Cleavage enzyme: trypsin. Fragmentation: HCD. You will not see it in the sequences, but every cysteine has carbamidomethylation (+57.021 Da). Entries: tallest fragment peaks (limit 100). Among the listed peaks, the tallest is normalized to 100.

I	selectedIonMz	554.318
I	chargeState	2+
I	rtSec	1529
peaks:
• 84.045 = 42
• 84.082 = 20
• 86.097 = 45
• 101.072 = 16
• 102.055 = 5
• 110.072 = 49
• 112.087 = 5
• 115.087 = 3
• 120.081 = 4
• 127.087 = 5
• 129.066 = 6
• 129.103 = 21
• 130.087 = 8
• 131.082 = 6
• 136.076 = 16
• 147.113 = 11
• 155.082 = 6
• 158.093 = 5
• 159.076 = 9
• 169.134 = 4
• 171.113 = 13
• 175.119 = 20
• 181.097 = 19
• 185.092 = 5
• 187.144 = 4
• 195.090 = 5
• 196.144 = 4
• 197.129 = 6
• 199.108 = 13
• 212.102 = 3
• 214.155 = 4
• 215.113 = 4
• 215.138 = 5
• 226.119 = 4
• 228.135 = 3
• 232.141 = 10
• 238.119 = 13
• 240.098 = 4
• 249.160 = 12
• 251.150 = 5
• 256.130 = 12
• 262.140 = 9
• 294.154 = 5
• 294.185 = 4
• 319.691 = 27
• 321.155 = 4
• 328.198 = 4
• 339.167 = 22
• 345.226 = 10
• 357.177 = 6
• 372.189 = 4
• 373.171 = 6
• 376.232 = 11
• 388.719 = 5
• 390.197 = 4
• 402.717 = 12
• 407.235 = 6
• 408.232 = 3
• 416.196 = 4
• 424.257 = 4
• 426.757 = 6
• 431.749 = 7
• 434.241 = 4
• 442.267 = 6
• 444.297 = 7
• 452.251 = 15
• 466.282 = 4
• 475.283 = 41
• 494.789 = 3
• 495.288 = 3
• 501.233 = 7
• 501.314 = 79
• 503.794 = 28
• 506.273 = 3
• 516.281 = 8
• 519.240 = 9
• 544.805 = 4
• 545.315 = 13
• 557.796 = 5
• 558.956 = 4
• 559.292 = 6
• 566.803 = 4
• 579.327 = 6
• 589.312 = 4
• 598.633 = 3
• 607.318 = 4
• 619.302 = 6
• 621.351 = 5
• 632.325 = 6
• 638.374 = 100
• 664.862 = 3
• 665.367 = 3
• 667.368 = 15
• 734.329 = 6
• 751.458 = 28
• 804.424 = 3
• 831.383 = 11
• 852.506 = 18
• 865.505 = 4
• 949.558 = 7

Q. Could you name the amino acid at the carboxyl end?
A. Residue: arginine (R).

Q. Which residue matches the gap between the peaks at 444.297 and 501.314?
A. gap=57.017; residue=glycine (G); residue mass=57.021

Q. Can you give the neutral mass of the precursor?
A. 1106.621 Da, the result of (m/z minus 1.00728) times 2.

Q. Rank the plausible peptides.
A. TGPTLHGVIGR
How sure: 99%

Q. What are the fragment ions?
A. {"imm(L/I)": 86.097, "imm(H)": 110.072, "imm(R-17)": 112.087, "int GP-28": 127.087, "a_2": 131.082, "int GP": 155.082, "y_1-17": 158.093, "b_2": 159.076, "int IG": 171.113, "y_1": 175.119, "int PT-18": 181.097, "int TL-28": 187.144, "int HG": 195.090, "int TL-18": 197.129, "int PT": 199.108, "y_2-17": 215.113, "int TL": 215.138, "a_3": 228.135, "y_2": 232.141, "b_3-18": 238.119, "int LH": 251.150, "b_3": 256.130, "int HGV": 294.154, "y_6^2": 319.691, "y_3-17": 328.198, "b_4-18": 339.167, "y_3": 345.226, "b_4": 357.177, "y_7^2": 376.232, "y_8^2": 426.757, "y_4": 444.297, "b_5-18": 452.251, "y_9-18^2": 466.282, "y_9^2": 475.283, "y_10-18^2": 494.789, "y_10-18^2 iso1": 495.288, "y_5": 501.314, "y_10^2": 503.794, "int PTLHG": 506.273, "prec-18^2": 545.315, "a_6": 579.327, "b_6-18": 589.312, "b_6": 607.318, "y_6-17": 621.351, "y_6": 638.374, "y_7": 751.458, "y_8": 852.506, "y_9": 949.558}

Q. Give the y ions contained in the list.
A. y1, y2, y3, y4, y5, y6, y7, y8, y9 and y10.

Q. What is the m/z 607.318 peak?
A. The identity of the m/z 607.318 peak is b_6: the first 6 residues (TGPTLH), charge 1+.

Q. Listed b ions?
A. b2, b3, b4 and b6.

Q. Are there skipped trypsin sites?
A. The peptide contains none.